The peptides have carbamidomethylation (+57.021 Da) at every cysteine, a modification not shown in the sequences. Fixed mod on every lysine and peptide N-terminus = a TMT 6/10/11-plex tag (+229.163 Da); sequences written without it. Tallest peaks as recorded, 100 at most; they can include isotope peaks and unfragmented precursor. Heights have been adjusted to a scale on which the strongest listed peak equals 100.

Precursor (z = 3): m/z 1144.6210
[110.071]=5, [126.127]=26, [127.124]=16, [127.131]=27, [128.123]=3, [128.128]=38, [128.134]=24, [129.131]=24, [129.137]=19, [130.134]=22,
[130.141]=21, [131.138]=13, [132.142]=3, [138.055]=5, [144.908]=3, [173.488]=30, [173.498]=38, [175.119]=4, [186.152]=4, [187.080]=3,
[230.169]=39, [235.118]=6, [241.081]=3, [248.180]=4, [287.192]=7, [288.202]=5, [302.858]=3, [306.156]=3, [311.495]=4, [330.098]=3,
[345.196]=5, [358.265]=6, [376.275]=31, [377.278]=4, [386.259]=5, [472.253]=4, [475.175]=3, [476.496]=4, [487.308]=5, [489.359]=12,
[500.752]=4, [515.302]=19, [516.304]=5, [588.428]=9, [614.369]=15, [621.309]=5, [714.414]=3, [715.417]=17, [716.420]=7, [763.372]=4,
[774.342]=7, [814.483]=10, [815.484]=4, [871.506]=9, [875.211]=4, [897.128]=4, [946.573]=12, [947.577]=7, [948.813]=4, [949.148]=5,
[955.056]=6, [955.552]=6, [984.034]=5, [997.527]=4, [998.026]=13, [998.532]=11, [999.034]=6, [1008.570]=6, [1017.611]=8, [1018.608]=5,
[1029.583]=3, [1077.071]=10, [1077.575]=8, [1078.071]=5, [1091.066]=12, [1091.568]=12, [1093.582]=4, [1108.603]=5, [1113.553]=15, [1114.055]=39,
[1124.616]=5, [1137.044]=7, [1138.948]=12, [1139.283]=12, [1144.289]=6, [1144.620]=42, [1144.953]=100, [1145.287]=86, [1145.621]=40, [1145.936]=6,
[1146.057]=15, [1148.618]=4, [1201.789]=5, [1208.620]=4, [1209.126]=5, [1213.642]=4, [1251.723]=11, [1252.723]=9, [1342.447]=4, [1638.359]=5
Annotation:
- 376.275: y1 +K
- 489.359: y2 +I
- 588.428: y3 +V
- 946.573: y7
- 1017.611: y8 +A
- 1251.723: y10 +PH
- 955.056: y14 2+
- 287.192: b1 +G
- 386.259: b2 +V
- 515.302: b3 +E
- 614.369: b4 +V
- 715.417: b5 +T
- 814.483: b6 +V
- 871.506: b7 +G
- 1008.570: b8 +H
- 998.026: b15 2+
- 1091.066: b16 2+ +W
- 358.265: a2
- 487.308: a3
- 1138.948: prec-NH3 3+
- 1144.620: prec 3+
- 306.156: internal-PHA
- 110.071: immonium H
- 230.169: whole tag
- 126.127: reporter
- 127.124: reporter
- 127.131: reporter
- 128.123: reporter
- 128.128: reporter
- 128.134: reporter
- 129.131: reporter
- 129.137: reporter
- 130.134: reporter
- 130.141: reporter
- 131.138: reporter
- 132.142: reporter M+1
- 377.278: y1 M+1
- 516.304: b3 M+1
- 716.420: b5 M+1
- 815.484: b6 M+1
- 947.577: y7 M+1
- 955.552: y14 2+ M+1
- 998.532: b15 2+ M+1
- 999.034: b15 2+ M+2
- 1018.608: y8 M+1
- 1091.568: b16 2+ M+1
- 1139.283: prec-NH3 3+ M+1
- 1144.953: prec 3+ M+1
- 1145.287: prec 3+ M+2
- 1145.621: prec 3+ M+3
- 1252.723: y10 M+1
Peptide call: GVEVTVGHEQEEGGKWPHAGTAEVIK
Probability: 0.99
Alternatives: nothing close
PTMs: only the fixed ones
Elemental formula: C144[13C]12H246N37[15N]3O46
Calculated mass: 3430.8454 Da
Bonds covered: 16 of 25
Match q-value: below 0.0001
Measured neutral mass: 3430.841 Da

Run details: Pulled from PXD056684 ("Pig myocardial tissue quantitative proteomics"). The material is from Sus scrofa domesticus. Conditions of this sample: strain: Large White; material: myocardial tissue. For digestion, trypsin was used. Spectra were acquired by HCD fragmentation; the instrument was Orbitrap Fusion.